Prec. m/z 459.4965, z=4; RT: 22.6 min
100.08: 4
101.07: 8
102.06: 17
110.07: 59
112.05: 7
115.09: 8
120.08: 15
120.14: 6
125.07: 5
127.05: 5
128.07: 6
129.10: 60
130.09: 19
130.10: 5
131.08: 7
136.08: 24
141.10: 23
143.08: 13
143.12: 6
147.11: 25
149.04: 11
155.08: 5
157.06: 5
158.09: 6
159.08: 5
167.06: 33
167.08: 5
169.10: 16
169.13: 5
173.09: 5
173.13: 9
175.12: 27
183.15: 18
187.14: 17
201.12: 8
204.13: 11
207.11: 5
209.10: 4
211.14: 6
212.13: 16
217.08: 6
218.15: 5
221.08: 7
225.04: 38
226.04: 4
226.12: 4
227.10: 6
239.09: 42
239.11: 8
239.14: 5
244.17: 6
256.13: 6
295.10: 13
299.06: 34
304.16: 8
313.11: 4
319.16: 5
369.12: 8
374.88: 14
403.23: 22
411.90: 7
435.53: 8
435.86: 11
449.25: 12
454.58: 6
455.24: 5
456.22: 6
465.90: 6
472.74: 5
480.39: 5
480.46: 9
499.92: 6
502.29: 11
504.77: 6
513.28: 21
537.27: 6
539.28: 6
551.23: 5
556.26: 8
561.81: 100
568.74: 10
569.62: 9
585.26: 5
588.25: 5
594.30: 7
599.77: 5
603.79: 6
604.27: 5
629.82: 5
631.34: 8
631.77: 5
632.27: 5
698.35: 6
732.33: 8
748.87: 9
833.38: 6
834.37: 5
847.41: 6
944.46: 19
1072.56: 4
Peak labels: 175.12 = y1 +R, 304.16 = y2 +E, 403.23 = y3 +V, 502.29 = y4 +V, 631.34 = y5 +E, 847.41 = y7 +SE, 944.46 = y8 +P, 472.74 = y8(2+), 1072.56 = y9 +K, 594.30 = y10(2+) +D, 629.82 = y11(2+) +A, 698.35 = y12(2+) +H, 465.90 = y12(3+), 748.87 = y13(2+) +T, 537.27 = y14(3+) +I, 569.62 = y15(3+) +P, 158.09 = y1-NH3, 455.24 = precursor-NH3(4+), 102.06 = imm(E), 110.07 = imm(H)
Hits:
1. KPITHADKPSEEVVER | very high, 99%
Error: -0.9 ppm; Bonds covered: 14 of 15; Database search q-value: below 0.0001; Protein: Nuclear cap-binding protein subunit 1 (Cbp80, Q7K4N3); Position in protein: 689-704; Order not shown by the fragments: S10-E11

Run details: The sample was taken from Drosophila melanogaster. Protein cleavage by trypsin. Mass spectrometer: Q Exactive. Fragmentation method: HCD.